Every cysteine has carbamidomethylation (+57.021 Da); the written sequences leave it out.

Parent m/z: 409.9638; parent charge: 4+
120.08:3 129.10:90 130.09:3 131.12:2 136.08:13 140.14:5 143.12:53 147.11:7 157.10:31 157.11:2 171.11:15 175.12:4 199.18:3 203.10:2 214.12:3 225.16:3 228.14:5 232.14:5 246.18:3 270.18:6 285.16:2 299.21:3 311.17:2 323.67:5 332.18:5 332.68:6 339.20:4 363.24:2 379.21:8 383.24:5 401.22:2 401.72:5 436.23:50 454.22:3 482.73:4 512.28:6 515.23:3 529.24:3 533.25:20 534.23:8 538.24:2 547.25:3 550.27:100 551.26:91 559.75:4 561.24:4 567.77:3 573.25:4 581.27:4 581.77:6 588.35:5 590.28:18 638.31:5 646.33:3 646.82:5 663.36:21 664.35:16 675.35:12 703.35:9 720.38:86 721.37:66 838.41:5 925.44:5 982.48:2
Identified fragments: y1 (147.11), y2 (246.18), y3 (383.24), y4 (512.28), y5 (675.35), y6 (838.41), y7 (925.44), b2 (157.10), b3 (214.12), y1-NH3 (130.09), y7-H2O 2+ (454.22), y8-H2O 2+ (482.73), y10-H2O 2+ (590.28), y11-H2O 2+ (646.82), a2 (129.10), int. VGL (270.18), imm Y (136.08)
ID: GVGLLNTGSYYEHVK, 0.99
Elemental formula: C74H113N19O23; Bonds covered: 9 of 14; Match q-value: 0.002; Source protein: Cyclic GMP-AMP synthase (CGAS, Q8N884); Residues: 205-219; Species: Homo sapiens; Order taken from the database: G1-V2, L4-G8

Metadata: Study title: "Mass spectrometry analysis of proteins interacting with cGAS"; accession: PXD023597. Sample organism: Homo sapiens. Experimental condition: strain: HEK293A; material: cell lysate immunoprecipitate; extract: S-protein agarose pull-down, SDS-PAGE gel slices, trypsin digest. The peptides result from digestion with trypsin. Precursors were fragmented using HCD; instrument: LTQ Orbitrap Elite.